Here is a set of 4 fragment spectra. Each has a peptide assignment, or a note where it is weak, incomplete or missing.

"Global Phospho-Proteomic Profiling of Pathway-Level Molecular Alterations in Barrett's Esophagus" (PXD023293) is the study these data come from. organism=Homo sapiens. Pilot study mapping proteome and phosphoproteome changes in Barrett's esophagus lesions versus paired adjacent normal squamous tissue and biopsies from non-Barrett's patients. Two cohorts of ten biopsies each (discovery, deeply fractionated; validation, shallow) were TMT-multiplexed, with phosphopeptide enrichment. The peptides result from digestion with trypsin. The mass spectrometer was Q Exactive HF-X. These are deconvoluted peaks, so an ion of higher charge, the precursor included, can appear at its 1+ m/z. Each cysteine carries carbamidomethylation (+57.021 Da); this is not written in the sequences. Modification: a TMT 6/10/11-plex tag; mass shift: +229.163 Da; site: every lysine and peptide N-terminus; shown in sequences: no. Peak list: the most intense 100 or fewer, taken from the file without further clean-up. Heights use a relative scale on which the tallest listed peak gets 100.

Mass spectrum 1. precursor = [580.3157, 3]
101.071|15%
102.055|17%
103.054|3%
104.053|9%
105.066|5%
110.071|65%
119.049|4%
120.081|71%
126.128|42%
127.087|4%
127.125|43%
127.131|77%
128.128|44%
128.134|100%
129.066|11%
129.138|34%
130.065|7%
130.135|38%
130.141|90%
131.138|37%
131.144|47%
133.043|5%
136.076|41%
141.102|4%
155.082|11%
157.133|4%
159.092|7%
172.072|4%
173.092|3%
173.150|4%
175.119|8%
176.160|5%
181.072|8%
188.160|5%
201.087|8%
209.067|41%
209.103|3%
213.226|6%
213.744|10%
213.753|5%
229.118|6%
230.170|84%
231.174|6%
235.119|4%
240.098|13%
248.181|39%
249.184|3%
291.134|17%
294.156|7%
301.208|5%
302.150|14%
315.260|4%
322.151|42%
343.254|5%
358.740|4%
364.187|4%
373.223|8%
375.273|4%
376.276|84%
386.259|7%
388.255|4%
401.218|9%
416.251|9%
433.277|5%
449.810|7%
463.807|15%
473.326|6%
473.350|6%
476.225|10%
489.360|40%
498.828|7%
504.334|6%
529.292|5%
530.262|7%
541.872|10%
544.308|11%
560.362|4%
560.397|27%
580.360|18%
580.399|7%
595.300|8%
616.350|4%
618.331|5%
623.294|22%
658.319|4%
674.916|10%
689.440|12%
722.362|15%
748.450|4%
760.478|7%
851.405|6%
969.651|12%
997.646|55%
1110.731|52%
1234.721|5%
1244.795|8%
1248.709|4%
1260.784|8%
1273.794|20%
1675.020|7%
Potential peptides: no confident match

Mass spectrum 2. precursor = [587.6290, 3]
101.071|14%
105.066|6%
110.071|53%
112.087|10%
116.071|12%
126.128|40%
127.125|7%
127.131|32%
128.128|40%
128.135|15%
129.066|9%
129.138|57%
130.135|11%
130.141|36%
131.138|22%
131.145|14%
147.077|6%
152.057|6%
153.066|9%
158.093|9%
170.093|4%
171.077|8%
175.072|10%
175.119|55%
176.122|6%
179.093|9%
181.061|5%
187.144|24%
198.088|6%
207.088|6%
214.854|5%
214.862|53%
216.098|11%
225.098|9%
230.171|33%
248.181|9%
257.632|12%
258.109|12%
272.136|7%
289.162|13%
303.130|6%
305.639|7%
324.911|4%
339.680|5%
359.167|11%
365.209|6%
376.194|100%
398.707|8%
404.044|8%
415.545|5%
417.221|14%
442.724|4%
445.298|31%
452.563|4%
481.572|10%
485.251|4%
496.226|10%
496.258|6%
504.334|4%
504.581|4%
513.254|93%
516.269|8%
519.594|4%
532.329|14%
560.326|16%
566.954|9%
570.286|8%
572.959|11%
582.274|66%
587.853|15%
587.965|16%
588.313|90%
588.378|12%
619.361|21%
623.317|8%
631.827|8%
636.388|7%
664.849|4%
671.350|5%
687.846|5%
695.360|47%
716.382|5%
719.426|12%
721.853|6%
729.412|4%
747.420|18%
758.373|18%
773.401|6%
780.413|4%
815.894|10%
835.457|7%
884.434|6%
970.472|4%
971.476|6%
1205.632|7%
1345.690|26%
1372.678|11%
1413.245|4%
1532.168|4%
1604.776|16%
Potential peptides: unidentified

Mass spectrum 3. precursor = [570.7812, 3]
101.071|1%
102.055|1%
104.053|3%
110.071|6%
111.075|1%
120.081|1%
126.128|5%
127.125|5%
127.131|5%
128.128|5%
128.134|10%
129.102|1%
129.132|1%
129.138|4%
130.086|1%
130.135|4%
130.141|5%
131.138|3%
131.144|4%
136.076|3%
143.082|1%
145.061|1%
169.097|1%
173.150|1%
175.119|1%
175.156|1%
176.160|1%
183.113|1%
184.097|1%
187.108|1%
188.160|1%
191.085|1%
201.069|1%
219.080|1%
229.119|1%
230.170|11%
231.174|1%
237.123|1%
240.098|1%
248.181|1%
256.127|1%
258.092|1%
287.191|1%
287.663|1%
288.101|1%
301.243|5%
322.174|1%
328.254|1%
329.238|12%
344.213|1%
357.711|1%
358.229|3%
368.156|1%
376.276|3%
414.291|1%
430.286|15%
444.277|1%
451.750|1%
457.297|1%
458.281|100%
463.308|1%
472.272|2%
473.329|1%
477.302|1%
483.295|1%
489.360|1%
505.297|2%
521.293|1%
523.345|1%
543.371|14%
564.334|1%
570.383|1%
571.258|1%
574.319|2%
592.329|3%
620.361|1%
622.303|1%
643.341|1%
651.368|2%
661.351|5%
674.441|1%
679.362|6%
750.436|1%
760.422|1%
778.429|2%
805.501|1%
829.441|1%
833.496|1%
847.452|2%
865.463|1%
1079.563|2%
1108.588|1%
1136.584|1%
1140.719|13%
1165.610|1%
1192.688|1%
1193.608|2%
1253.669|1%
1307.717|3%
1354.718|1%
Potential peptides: unassigned

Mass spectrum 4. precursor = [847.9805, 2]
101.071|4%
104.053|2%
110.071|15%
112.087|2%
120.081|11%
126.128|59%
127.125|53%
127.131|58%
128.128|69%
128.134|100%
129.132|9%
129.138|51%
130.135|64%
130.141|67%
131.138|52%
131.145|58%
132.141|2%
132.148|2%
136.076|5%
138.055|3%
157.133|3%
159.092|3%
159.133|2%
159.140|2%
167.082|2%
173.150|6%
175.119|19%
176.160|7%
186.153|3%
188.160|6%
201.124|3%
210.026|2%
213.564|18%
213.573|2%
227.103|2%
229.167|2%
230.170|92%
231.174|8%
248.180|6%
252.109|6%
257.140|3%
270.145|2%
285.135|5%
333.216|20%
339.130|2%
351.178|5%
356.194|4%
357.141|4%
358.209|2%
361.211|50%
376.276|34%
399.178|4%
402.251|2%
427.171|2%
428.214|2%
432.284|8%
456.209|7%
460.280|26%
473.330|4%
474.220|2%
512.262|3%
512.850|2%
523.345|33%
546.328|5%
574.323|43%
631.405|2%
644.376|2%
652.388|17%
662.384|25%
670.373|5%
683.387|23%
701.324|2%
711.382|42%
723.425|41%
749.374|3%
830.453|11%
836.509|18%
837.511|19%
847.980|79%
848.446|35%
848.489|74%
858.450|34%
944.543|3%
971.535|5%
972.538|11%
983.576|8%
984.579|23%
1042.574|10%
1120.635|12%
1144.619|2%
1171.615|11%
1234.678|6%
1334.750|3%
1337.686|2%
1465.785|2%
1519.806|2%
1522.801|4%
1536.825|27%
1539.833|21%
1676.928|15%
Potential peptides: no peptide assigned